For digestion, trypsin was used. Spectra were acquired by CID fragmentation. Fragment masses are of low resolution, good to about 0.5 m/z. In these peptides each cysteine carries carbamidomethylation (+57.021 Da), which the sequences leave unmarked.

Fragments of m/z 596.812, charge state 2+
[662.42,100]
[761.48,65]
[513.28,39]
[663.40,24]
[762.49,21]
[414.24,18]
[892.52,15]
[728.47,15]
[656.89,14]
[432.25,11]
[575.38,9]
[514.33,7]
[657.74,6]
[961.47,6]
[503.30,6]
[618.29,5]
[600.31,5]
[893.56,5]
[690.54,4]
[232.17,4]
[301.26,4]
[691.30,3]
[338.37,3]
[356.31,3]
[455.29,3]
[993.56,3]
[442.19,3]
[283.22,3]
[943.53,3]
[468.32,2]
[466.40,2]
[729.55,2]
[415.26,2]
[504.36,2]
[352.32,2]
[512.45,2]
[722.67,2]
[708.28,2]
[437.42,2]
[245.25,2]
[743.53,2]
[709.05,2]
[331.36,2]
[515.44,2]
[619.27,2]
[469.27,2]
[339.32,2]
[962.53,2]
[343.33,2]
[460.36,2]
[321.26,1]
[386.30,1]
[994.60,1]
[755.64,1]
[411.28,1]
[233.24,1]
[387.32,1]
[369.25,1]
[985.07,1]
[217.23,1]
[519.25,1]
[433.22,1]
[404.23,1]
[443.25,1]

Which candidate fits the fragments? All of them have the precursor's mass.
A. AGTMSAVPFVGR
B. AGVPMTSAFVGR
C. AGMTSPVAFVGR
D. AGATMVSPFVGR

D, AGATMVSPFVGR.

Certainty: 99%
Annotation: y2 = 232.17 | b4-H2O = 283.22 | b4 = 301.26 | b5-H2O = 414.24 | b5-H2O isotope = 415.26 | b5 = 432.25 | b5 isotope = 433.22 | a6 = 503.30 | b6-H2O = 513.28 | b6-H2O isotope = 514.33 | y5 = 575.38 | b7-H2O = 600.31 | b7 = 618.29 | b7 isotope = 619.27 | y6 = 662.42 | y6 isotope = 663.40 | y7 = 761.48 | y7 isotope = 762.49 | y8 = 892.52 | y8 isotope = 893.56 | b10-H2O = 943.53 | b10 = 961.47 | b10 isotope = 962.53 | y9 = 993.56 | y9 isotope = 994.60